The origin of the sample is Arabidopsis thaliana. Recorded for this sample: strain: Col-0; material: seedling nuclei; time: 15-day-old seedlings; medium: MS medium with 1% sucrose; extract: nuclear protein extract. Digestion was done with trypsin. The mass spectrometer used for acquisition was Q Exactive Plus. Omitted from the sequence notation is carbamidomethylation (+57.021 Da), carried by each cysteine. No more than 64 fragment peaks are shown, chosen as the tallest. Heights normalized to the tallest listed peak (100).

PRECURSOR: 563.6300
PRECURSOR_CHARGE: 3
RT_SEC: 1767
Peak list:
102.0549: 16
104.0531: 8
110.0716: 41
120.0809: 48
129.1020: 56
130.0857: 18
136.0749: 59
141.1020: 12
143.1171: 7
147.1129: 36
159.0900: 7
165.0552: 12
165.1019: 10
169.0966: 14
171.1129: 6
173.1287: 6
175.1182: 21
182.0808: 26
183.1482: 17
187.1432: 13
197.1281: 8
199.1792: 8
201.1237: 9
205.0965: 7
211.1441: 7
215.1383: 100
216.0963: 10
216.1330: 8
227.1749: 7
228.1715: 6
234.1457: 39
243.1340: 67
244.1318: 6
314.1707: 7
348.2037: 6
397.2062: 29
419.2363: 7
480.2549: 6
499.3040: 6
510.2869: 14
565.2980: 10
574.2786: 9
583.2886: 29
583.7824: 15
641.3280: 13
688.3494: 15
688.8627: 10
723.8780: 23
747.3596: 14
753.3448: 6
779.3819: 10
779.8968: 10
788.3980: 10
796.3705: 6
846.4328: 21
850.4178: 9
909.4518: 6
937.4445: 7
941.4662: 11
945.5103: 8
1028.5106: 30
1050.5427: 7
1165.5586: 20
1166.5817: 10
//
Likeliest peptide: IEAPIHSSNVMLYSK
Confidence: almost certain, 99%
Modifications: none; Molecular formula: C75H121N19O23S; Calculated monoisotopic mass: 1687.8603 Da; Error: +4.6 ppm; Backbone bonds with an ion: 11 of 14; Order not shown by the fragments: P4-I5, S8-V10
Peak labels: imm(E) at 102.0549; imm(M) at 104.0531; imm(H) at 110.0716; y1-H2O at 129.1020; y1-NH3 at 130.0857; imm(Y) at 136.0749; int AP-CO at 141.1020; y1 at 147.1129; int AP at 169.0966; int PI-CO at 183.1482; int PI at 211.1441; a2 at 215.1383; y2-H2O at 216.1330; y2 at 234.1457; b2 at 243.1340; b3 at 314.1707; int PIH at 348.2037; y3 at 397.2062; y4 at 510.2869; y10-H2O++ at 574.2786; y10++ at 583.2886; y5 at 641.3280; y12++ at 688.3494; y13++ at 723.8780; y14-H2O++ at 779.3819; y14-NH3++ at 779.8968; y14++ at 788.3980; y8 at 941.4662; y9 at 1028.5106; y10 at 1165.5586